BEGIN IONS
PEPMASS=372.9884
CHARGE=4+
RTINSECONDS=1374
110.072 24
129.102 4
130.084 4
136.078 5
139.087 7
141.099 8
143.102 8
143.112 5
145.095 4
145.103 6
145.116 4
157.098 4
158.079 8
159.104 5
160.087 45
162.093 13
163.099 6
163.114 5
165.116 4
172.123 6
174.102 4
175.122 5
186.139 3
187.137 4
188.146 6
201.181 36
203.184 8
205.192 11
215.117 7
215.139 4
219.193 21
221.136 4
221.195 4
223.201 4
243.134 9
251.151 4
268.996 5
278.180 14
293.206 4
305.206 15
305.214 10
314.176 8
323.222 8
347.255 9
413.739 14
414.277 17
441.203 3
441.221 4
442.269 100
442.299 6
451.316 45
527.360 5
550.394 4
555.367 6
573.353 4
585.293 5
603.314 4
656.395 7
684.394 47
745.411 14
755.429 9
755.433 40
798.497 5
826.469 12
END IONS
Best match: [iTRAQ8plex]-HLEAALVK[iTRAQ8plex] - 99%
Modified residues: an iTRAQ 8-plex tag on the N-terminus and an iTRAQ 8-plex tag on K8; Calculated monoisotopic mass: 1487.9285 Da; Intensity explained: 48%; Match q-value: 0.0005; Protein match: Serine/arginine repetitive matrix protein 2 (Srrm2, Q8BTI8); Protein positions: 44-51; Observed mass: 1487.924 Da; Residues whose order the peaks leave open: L6-V7
Labelled peaks:
451.32,y1
442.27,b1
278.18,b2++
684.39,b3
755.43,b4
826.47,b5
413.74,b5++
414.28,a1
527.36,a2
656.40,a3
215.14,int(LE-CO)
243.13,int(LE)
110.07,imm H
305.21,intact tag

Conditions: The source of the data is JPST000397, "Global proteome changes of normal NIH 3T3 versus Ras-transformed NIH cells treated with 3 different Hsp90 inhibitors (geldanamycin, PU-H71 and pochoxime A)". Sample species: Mus musculus. Sample details: material: cultured fibroblast cells; time: 24 h treatment; medium: DMEM with 10% fetal bovine serum; mixed in run: normal NIH-3T3 and Ras-transformed NIH-3T3 cells treated with vehicle (DMSO), geldanamycin, PU-H71 or pochoxime A. Protease used: trypsin. The instrument was TripleTOF 5600.